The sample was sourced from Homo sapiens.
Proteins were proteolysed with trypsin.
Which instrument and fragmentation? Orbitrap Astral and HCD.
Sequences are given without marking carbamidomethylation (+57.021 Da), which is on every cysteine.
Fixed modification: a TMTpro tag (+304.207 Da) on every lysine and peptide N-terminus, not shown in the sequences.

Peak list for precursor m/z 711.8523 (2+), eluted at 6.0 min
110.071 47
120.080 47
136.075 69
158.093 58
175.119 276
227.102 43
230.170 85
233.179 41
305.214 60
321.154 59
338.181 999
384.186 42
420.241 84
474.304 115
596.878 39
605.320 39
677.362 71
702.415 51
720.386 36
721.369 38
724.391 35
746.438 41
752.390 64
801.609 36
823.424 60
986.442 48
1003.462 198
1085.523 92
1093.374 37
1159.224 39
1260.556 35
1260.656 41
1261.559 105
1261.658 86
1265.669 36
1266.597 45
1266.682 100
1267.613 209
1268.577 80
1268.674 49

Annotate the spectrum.
175.119 -> y1 | 338.181 -> y2 | 1003.462 -> y8 | 420.241 -> b1 | 605.320 -> b3 | 752.390 -> b4 | 823.424 -> b5 | 1085.523 -> b7 | 158.093 -> y1-NH3 | 321.154 -> y2-NH3 | 986.442 -> y8-NH3 | 724.391 -> a4 | 120.080 -> F immonium | 136.075 -> Y immonium | 305.214 -> whole tag

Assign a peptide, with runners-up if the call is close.
DQGFAFDYR 0.99

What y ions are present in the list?
y1, y2 and y8.